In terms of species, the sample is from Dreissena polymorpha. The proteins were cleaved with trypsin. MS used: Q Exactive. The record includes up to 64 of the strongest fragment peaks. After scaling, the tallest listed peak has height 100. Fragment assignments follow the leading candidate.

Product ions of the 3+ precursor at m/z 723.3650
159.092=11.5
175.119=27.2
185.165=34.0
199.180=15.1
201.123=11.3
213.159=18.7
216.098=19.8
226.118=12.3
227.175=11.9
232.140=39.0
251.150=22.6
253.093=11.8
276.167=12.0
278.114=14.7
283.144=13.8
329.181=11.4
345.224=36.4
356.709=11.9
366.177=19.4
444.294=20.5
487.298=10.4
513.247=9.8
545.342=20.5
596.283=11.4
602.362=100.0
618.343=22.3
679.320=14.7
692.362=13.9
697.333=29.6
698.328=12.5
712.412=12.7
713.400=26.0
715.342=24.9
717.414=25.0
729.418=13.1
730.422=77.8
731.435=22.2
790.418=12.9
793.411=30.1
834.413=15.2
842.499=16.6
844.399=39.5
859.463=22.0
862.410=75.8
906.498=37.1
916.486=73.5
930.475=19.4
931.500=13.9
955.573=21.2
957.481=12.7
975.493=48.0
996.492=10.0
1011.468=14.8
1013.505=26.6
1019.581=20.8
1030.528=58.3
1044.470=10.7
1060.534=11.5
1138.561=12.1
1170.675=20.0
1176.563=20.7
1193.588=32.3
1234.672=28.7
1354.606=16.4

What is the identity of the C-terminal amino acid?
R (arginine).

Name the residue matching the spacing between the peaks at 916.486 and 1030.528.
A gap of 114.042 fits asparagine (N), residue mass 114.043.

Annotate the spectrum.
175.119 (y1) | 232.140 (y2) | 345.224 (y3) | 444.294 (y4) | 545.342 (y5) | 602.362 (y6) | 730.422 (y7) | 859.463 (y8) | 916.486 (y9) | 1030.528 (y10) | 1193.588 (y11) | 251.150 (b2) | 366.177 (b3) | 513.247 (b4) | 715.342 (b6) | 862.410 (b7) | 975.493 (b8) | 1138.561 (b9) | 712.412 (y7-18) | 713.400 (y7-17) | 356.709 (y7-18^2+) | 1013.505 (y10-17) | 1176.563 (y11-17) | 596.283 (b5-18) | 697.333 (b6-18) | 844.399 (b7-18) | 957.481 (b8-18) | 834.413 (a7) | 185.165 (internal VL-28) | 201.123 (internal TV) | 213.159 (internal VL) | 253.093 (internal HD) | 278.114 (internal YN)

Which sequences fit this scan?
IHDFTTFLYNGEQGTVLGR (prob. 99%)

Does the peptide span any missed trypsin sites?
It has none.